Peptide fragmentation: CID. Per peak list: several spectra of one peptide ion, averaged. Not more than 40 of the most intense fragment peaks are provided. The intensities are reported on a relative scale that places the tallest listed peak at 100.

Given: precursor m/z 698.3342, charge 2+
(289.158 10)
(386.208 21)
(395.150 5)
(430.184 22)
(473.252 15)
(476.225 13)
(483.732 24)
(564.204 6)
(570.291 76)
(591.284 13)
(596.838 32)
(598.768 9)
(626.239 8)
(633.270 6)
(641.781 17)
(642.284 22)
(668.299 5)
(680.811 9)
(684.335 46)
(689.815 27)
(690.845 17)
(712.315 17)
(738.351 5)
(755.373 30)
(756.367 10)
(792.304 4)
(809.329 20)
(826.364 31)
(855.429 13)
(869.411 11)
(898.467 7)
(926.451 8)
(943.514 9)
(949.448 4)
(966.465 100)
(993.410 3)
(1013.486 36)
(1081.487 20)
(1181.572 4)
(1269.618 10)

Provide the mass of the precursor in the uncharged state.
The value is 1394.654 Da, the product of (m/z − 1.00728) and 2.

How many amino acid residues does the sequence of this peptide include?
The peptide has 13 residues.

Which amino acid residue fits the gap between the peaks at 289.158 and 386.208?
A gap of 97.050 fits proline (P), residue mass 97.053.

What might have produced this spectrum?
{"LSNDPNANPSPNR": "confident"}

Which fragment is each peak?
y9: 966.465
y5: 570.291
y6: 684.335
b8: 826.364
y7: 755.373
p-NH3++: 689.815
y9++: 483.732
y12++ iso1: 642.284
b4: 430.184
y3: 386.208
b8-NH3: 809.329
y10: 1081.487
b7: 712.315
y12++: 641.781
y8: 869.411
y7 iso1: 756.367
y2: 289.158
y12-NH3++: 633.270
y7-NH3: 738.351
y9-NH3: 949.448
b10-NH3: 993.410

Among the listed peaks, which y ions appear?
y2, y3, y5, y6, y7, y8, y9, y10 and y12.